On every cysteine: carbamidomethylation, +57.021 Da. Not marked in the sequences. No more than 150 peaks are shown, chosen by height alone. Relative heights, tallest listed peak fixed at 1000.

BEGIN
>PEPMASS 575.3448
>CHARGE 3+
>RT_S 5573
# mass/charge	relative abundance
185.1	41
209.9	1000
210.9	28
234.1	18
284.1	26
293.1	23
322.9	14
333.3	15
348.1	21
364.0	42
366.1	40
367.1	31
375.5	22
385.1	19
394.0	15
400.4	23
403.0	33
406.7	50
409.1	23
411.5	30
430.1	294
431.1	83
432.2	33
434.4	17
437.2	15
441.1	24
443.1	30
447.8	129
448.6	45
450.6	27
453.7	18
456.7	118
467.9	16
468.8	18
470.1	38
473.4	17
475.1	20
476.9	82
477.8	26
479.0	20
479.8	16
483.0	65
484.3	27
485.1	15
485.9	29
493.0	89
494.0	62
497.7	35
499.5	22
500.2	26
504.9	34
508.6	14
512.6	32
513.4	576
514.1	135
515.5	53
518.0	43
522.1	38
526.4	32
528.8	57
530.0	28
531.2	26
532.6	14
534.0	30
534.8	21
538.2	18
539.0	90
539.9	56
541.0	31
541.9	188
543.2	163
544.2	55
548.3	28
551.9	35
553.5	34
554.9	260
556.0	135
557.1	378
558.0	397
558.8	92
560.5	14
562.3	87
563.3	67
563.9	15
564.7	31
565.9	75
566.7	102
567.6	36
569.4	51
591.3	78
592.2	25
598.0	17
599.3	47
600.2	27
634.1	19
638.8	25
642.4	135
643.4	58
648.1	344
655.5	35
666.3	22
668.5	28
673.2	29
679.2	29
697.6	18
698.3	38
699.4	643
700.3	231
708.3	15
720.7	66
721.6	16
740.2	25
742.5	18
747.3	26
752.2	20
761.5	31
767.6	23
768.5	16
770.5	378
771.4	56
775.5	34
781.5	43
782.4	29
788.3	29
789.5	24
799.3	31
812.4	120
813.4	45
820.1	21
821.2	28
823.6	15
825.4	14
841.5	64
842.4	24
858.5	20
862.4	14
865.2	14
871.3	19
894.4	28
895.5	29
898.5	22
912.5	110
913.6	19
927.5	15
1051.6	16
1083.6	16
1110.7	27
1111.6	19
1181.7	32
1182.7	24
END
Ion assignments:
ion	m/z
y7	699.4
b10^2+	513.4
y15^2+	770.5
b13^2+	648.1
y4	430.1
y7 isotope	700.3
b11^2+	541.9
y5	543.2
y6	642.4
b9-H2O^2+	447.8
y8	812.4
b9^2+	456.7
b9	912.5
y4 isotope	431.1
y6 isotope	643.4
y5 isotope	544.2
y8^2+	406.7
b6	599.3
y8 isotope	813.4
b2	185.1
b7	698.3
b12	1181.7
b8	799.3
b3	284.1
b12 isotope	1182.7
b9 isotope	913.6
Best match: AIVDSIVTLIGVIPDAK, probability 99%
Modified residues: none
Molecular formula: C79H138N18O24
Precursor mass error: -0.3 ppm
Backbone bonds with an ion: 10 of 16
Measured neutral mass: 1723.013 Da
Stretches of unproven order: A1-I2, D4-I6, P14-K17

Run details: enzyme=trypsin. Fragmentation type: CID. Fragment tolerance: 0.5 m/z.